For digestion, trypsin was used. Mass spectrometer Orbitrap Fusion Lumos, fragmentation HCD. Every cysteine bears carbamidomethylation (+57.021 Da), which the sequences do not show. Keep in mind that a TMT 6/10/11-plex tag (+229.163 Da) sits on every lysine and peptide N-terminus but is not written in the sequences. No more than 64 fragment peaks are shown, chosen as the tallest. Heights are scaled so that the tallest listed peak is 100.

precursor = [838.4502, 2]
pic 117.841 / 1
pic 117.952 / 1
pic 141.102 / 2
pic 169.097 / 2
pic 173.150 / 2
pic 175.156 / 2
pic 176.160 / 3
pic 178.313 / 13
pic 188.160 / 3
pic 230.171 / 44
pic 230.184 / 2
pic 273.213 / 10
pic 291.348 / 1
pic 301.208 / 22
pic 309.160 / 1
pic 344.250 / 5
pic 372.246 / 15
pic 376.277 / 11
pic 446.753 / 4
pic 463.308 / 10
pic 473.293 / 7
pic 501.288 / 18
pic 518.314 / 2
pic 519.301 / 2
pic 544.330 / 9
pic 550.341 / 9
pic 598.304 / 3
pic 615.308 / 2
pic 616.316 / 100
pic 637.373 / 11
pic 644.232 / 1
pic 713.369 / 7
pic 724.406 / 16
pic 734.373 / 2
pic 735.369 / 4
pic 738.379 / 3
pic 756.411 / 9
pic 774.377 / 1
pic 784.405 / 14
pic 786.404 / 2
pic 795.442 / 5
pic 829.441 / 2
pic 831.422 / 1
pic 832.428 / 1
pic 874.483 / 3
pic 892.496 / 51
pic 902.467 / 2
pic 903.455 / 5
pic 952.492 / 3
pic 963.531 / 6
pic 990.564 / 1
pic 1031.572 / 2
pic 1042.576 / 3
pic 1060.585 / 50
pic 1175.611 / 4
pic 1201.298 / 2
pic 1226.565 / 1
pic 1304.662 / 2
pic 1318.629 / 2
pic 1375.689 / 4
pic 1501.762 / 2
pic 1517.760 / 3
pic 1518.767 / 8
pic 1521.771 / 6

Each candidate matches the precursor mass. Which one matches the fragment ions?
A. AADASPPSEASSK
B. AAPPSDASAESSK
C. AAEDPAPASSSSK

C, AAEDPAPASSSSK.

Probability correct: 0.99
Peaks accounted for: y1 (376.277); y2 (463.308); y3 (550.341); y4 (637.373); y5 (724.406); y6 (795.442); y7 (892.496); y7++ (446.753); y8 (963.531); y9 (1060.585); y10 (1175.611); y11 (1304.662); y12 (1375.689); b1 (301.208); b2 (372.246); b3 (501.288); b4 (616.316); b5 (713.369); b6 (784.405); b8 (952.492); y7-H2O (874.483); y9-H2O (1042.576); b4-H2O (598.304); a1 (273.213); a2 (344.250); a3 (473.293); a6 (756.411); precursor-H2O++ (829.441); PA-CO internal (141.102); PA internal (169.097); tag ion (230.171)